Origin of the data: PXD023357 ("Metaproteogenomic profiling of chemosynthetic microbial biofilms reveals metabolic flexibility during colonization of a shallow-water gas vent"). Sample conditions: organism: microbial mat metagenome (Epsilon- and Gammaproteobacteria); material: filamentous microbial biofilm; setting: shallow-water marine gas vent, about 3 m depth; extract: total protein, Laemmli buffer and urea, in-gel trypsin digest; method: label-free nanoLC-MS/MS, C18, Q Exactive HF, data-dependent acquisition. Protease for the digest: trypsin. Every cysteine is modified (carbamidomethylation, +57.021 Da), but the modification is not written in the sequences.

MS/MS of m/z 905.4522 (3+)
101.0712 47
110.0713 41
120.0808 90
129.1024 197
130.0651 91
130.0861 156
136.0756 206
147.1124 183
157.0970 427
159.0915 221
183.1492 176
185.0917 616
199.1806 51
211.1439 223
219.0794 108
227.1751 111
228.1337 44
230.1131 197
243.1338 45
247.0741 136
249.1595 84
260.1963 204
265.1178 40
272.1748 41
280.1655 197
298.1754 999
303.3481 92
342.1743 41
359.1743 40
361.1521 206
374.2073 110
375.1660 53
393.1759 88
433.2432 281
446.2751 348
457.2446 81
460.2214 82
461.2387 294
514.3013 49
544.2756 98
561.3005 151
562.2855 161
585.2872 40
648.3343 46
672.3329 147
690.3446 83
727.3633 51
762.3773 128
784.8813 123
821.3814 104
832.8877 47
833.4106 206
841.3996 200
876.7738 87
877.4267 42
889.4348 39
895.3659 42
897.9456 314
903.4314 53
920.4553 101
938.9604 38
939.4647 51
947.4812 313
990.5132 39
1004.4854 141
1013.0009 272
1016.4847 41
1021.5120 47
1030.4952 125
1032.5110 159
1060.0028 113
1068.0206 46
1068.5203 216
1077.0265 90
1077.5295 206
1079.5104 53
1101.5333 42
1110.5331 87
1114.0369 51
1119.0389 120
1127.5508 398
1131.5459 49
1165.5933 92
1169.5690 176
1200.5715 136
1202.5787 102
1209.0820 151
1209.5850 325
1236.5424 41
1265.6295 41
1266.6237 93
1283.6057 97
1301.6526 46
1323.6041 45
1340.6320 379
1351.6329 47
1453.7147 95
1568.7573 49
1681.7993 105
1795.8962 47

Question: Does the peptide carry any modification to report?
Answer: No modification to report.

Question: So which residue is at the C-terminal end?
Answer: K, lysine.

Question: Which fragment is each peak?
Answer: 147.1124 y1 | 260.1963 y2 | 1169.5690 y11 | 585.2872 y11^2+ | 1453.7147 y14 | 727.3633 y14^2+ | 1681.7993 y16 | 841.3996 y16^2+ | 897.9456 y17^2+ | 947.4812 y18^2+ | 1013.0009 y19^2+ | 1077.0265 y20^2+ | 1127.5508 y21^2+ | 1209.0820 y22^2+ | 1265.6295 y23^2+ | 185.0917 b2 | 298.1754 b3 | 461.2387 b4 | 562.2855 b5 | 690.3446 b6 | 821.3814 b7 | 920.4553 b8 | 129.1024 y1-H2O | 130.0861 y1-NH3 | 648.3343 y6-H2O | 832.8877 y16-NH3^2+ | 889.4348 y17-NH3^2+ | 938.9604 y18-NH3^2+ | 1004.4854 y19-NH3^2+ | 1068.0206 y20-H2O^2+ | 1068.5203 y20-NH3^2+ | 1119.0389 y21-NH3^2+ | 1200.5715 y22-NH3^2+ | 280.1655 b3-H2O | 544.2756 b5-H2O | 672.3329 b6-H2O | 903.4314 b8-NH3 | 1016.4847 b9-NH3 | 157.0970 a2 | 433.2432 a4 | 183.1492 internal PL-CO | 211.1439 internal PL | 228.1337 internal LN | 230.1131 internal TQ | 265.1178 internal YT | 342.1743 internal LNN | 359.1743 internal QMV | 361.1521 internal TQM | 374.2073 internal PLY | 375.1660 internal YTQ-H2O | 393.1759 internal YTQ | 460.2214 internal TQMV | 101.0712 immonium Q | 120.0808 immonium F | 136.0756 immonium Y | 939.4647 y18-NH3^2+ iso1 | 1077.5295 y20^2+ iso1 | 1209.5850 y22^2+ iso1

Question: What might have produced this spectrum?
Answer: SPLYTQMVLNNVGQYAATPGSDFLK
P(correct): 99%
Could also be: nothing close

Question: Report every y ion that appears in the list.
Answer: y1, y2, y11, y14, y16, y17, y18, y19, y20, y21, y22 and y23.